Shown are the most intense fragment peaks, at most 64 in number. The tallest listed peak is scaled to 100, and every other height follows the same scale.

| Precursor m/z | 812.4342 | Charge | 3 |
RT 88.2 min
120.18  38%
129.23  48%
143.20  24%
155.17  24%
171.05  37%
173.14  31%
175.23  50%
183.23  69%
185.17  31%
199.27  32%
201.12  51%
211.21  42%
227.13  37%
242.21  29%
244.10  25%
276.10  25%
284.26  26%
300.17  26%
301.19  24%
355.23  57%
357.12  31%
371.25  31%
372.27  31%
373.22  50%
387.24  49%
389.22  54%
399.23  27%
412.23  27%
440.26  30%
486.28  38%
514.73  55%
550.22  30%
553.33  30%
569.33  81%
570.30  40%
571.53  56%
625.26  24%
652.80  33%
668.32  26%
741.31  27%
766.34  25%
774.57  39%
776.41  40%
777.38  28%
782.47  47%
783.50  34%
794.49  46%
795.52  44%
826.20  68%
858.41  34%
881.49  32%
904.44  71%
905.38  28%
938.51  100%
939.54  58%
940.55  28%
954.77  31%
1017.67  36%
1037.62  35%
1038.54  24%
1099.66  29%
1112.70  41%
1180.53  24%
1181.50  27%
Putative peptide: LPPEVNLIAVAHYLQALEC[Carbamidomethyl]QR selected as M+1
Confidence: possible
Precursor neutral mass: 2434.281 Da (M+1 peak)
Matched peaks: y1 at 175.23 | y6 at 776.41 | y7 at 904.44 | y8 at 1017.67 | y9 at 1180.53 | y10 3+ at 440.26 | y19 2+ at 1112.70 | y20 3+ at 774.57 | b2 at 211.21 | b14 2+ at 766.34 | b11-H2O at 1099.66 | a2 at 183.23 | y7 isotope at 905.38

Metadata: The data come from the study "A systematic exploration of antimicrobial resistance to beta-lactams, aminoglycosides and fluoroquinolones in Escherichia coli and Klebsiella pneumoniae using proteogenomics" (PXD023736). Sample source (organism): Escherichia coli. Sample conditions: material: cell pellet; medium: Mueller-Hinton II broth; time: overnight culture. Enzyme: trypsin. Acquired on Orbitrap Fusion Lumos with HCD. Fragment m/z values are accurate only to about 0.5.